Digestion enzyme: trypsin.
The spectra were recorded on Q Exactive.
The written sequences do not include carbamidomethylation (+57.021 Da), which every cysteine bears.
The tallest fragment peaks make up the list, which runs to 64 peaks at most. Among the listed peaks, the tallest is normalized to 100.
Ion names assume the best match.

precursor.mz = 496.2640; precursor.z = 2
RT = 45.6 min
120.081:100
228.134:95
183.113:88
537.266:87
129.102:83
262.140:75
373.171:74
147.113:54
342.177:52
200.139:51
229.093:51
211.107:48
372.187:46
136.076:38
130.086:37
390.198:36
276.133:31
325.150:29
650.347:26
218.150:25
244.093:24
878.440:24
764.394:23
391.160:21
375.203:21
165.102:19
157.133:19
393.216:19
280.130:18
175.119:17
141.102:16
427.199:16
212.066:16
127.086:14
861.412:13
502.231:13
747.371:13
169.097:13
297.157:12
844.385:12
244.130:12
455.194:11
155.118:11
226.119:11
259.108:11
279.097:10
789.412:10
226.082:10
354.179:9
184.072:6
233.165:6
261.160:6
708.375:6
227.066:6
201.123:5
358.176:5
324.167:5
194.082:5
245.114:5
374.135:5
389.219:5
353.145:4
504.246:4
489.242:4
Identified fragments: 147.113 is y1, 262.140 is y2, 390.198 is y3, 537.266 is y4, 650.347 is y5, 764.394 is y6, 878.440 is y7, 228.134 is b2, 342.177 is b3, 129.102 is y1-H2O, 130.086 is y1-NH3, 244.130 is y2-H2O, 245.114 is y2-NH3, 372.187 is y3-H2O, 373.171 is y3-NH3, 747.371 is y6-NH3, 861.412 is y7-NH3, 211.107 is b2-NH3, 324.167 is b3-H2O, 325.150 is b3-NH3, 200.139 is a2, 229.093 is int. NN, 233.165 is int. LF-CO, 244.093 is int. QD, 261.160 is int. LF, 276.133 is int. FQ, 375.203 is int. NLF, 389.219 is int. LFQ, 391.160 is int. FQD, 489.242 is int. NNLF, 504.246 is int. LFQD, 120.081 is Imm-F
Match: LNNLFQDK - confident
Modified residues: none; Theoretical neutral mass: 990.5134 Da; Explained intensity: 71%; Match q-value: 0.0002